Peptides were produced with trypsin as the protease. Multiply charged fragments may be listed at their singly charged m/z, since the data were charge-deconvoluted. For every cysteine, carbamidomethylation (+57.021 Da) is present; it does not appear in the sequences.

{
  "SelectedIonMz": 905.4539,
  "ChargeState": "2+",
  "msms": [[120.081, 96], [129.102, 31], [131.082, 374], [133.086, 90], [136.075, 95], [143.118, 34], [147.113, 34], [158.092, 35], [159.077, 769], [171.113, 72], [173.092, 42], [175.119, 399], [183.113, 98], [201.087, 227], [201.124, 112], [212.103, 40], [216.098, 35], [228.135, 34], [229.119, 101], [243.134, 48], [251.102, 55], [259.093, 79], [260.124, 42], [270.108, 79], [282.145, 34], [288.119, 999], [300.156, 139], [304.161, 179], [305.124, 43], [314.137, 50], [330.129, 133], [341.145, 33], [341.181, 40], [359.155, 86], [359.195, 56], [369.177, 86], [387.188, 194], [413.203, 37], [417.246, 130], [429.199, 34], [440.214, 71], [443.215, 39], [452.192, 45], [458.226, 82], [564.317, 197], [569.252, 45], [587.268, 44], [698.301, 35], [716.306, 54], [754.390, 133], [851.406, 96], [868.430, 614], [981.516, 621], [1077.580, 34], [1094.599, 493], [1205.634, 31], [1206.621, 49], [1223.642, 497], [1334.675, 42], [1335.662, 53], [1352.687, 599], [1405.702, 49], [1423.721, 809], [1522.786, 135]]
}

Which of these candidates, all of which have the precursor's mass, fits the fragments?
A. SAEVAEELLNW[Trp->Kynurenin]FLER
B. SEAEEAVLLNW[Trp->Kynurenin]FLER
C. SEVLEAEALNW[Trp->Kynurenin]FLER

Select A (SAEVAEELLNW[Trp->Kynurenin]FLER). Count of matched b and y ions: 18 for A, 11 for B and 7 for C.

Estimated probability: 0.90
Interpreted peaks: imm. F = 120.081, a2 = 131.082, int(VA-CO) = 143.118, y1-NH3 = 158.092, b2 = 159.077, int(VA) = 171.113, int(AE-CO) = 173.092, y1 = 175.119, int(AE) = 201.087, int(EV-CO) = 201.124, int(LN) = 228.135, int(EV) = 229.119, int(EL) = 243.134, int(EE) = 259.093, a3 = 260.124, b3-H2O = 270.108, int(AEV-H2O) = 282.145, b3 = 288.119, int(AEV) = 300.156, y2 = 304.161, int(NW[Trp->Kynurenin]) = 305.124, int(AEE) = 330.129, a4 = 359.195, b4-H2O = 369.177, b4 = 387.188, y3 = 417.246, int(EVAE) = 429.199, b5-H2O = 440.214, int(AEEL) = 443.215, int(NW[Trp->Kynurenin]F) = 452.192, b5 = 458.226, y4 = 564.317, b6-H2O = 569.252, b6 = 587.268, b7-H2O = 698.301, b7 = 716.306, y5 = 754.390, y6-NH3 = 851.406, y6 = 868.430, y7 = 981.516, y8-NH3 = 1077.580, y8 = 1094.599, y9-H2O = 1205.634, y9-NH3 = 1206.621, y9 = 1223.642, y10-H2O = 1334.675, y10-NH3 = 1335.662, y10 = 1352.687, y11-H2O = 1405.702, y11 = 1423.721, y12 = 1522.786